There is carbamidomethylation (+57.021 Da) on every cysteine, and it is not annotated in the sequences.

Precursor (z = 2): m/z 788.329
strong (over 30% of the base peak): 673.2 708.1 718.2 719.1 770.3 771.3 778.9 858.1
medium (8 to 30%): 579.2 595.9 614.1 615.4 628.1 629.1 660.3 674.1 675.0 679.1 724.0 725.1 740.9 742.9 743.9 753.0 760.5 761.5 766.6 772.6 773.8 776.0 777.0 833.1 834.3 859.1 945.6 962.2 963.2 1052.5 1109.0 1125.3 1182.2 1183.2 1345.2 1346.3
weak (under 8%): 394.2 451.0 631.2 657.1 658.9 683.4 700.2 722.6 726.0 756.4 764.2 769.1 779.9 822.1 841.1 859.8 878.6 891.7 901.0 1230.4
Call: TEYGYEDPPDFDK
ID confidence: 99%
Modified residues: none
Chemical formula: C71H94N14O27
Theoretical neutral mass: 1574.6413 Da
Backbone bonds with an ion: 6 of 12
Protein's organism: Ceratopteris richardii
Measured neutral mass: 1574.643 Da
Peak identities:
718.2 → y6
858.1 → b7
673.2 → y11(2+)
719.1 → y6 M+1
778.9 → parent-H2O(2+)
962.2 → y8
859.1 → b7 M+1
963.2 → y8 M+1
833.1 → y7
1125.3 → y9
834.3 → y7 M+1
1182.2 → y10
614.1 → b5
451.0 → b4
841.1 → b7-NH3
394.2 → b3
700.2 → y6-H2O

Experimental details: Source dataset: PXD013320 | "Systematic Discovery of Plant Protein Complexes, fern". Species: Ceratopteris richardii. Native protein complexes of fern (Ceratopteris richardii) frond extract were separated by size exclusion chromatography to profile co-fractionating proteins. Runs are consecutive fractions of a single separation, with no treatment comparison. Recorded for this sample: run type: fraction series; material: frond extract; extract: native extract, size exclusion chromatography. Proteolysis: trypsin. What were the spectra measured on? Orbitrap Fusion. Fragment tolerance: 0.5 m/z.